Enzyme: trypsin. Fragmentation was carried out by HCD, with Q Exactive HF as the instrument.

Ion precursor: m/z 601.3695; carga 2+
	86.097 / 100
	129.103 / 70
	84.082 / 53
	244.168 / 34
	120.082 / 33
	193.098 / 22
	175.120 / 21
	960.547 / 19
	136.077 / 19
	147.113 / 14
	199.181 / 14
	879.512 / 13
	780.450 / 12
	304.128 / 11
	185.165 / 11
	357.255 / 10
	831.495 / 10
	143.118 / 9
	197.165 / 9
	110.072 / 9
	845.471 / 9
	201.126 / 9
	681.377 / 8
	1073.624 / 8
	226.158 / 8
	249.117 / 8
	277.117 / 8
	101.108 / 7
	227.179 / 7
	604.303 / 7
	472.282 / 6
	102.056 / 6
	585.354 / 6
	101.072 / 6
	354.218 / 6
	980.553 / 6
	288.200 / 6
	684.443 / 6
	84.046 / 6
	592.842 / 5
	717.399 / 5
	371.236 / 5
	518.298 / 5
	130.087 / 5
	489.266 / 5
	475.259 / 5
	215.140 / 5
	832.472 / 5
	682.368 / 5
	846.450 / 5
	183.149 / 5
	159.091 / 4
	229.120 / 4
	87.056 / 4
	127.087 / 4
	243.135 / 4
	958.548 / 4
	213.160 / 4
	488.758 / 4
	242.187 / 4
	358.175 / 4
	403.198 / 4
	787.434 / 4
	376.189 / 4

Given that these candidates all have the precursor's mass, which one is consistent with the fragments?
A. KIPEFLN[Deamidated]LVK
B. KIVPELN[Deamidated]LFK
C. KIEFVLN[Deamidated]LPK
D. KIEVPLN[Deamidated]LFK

It is C, KIEFVLN[Deamidated]LPK. The b and y ion matches total 4 for A, 4 for B, 14 for C and 6 for D.

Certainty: 0.99
Fragment assignments: imm E-H2O 84.046; imm K-NH3 84.082; imm L/I 86.097; a1 101.108; imm E 102.056; imm F 120.082; y1-H2O 129.103; y1-NH3 130.087; y1 147.113; y2-H2O 226.158; b2 242.187; y2 244.168; y3 357.255; int. EFV-H2O 358.175; b3 371.236; int. EFV 376.189; y4 472.282; int. FVLN[Deamidated] 475.259; b4 518.298; y5 585.354; parent-NH3++ 592.842; y6 684.443; y7 831.495; b7 845.471; b8 958.548; y8 960.547; y9 1073.624